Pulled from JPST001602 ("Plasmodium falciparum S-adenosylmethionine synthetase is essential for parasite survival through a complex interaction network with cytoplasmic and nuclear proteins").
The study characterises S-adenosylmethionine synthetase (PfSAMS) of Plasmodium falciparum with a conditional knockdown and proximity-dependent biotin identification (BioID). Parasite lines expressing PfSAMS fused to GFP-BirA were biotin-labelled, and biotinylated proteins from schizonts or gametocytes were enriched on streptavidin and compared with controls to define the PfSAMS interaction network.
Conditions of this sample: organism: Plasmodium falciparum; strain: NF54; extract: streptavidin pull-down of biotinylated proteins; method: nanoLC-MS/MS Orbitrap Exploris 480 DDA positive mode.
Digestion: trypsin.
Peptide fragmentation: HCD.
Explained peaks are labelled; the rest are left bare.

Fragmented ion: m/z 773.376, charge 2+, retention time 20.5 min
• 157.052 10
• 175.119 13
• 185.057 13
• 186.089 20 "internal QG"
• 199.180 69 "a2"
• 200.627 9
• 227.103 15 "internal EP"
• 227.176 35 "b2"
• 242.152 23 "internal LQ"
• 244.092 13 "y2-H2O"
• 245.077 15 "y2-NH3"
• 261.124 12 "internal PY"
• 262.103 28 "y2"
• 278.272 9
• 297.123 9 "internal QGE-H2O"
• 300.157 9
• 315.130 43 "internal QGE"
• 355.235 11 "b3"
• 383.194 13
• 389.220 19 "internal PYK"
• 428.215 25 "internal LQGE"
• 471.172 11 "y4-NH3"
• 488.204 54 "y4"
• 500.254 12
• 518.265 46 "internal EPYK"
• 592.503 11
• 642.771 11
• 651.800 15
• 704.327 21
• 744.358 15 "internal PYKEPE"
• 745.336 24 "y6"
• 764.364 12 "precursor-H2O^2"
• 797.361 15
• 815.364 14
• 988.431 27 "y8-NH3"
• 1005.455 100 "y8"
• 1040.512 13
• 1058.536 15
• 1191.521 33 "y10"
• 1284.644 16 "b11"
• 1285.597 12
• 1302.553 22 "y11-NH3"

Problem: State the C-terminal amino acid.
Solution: E = glutamate.

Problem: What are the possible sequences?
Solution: ILQGEPYKEPENE (confident)